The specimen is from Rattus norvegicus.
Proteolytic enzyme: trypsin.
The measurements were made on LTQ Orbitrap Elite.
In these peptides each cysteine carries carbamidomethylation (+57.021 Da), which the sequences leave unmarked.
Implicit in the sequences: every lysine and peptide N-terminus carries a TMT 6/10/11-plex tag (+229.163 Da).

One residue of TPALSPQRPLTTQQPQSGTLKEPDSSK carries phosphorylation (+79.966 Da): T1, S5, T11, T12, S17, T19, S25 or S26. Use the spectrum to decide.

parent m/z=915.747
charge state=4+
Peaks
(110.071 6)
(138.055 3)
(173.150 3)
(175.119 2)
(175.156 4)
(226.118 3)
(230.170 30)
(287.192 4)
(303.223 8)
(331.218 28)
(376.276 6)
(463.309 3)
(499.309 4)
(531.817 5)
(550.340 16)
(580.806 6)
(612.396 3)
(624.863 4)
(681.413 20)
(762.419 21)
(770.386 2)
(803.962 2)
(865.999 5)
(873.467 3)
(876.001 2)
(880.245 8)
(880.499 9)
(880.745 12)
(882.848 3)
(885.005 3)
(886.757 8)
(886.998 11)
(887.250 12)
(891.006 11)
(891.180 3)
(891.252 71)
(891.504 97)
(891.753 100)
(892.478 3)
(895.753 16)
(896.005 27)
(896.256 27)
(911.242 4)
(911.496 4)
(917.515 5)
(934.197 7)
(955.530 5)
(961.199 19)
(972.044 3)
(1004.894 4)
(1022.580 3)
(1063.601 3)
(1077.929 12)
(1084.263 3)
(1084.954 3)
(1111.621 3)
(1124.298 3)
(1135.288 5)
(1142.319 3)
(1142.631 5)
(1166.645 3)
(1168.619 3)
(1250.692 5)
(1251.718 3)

Modified at S5: TPALS[Phospho]PQRPLTTQQPQSGTLKEPDSSK. The signal assigned to b1 at 331.218, b3 at 499.309 and b4 at 612.396 is compatible with S5 and not with T1. Ion(s) b8++ at 580.806, y22+++ at 961.199 and y19++ at 1250.692: match for S5, no match for T11. b8++ at 580.806, y22+++ at 961.199 and y19++ at 1250.692 will fit S5 but will not fit T12.

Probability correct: 0.99
Fragment ions:
cleaved tag 230.17
a1 303.22
b1 331.22
y1 376.28
y2 463.31
b3 499.31
b8-H3PO4++ 531.82
y3 550.34
b8++ 580.81
b4 612.40
y7++ 624.86
y8++ 681.41
y5 762.42
y11++ 803.96
b14-H3PO4++ 866.00
precursor-H3PO4++++ 891.25
precursor-H3PO4++++ isotope 891.50
precursor-H3PO4++++ 2nd isotope 891.75
precursor-H2O++++ 911.24
precursor-NH3++++ 911.50
y22+++ 961.20
y19++ 1250.69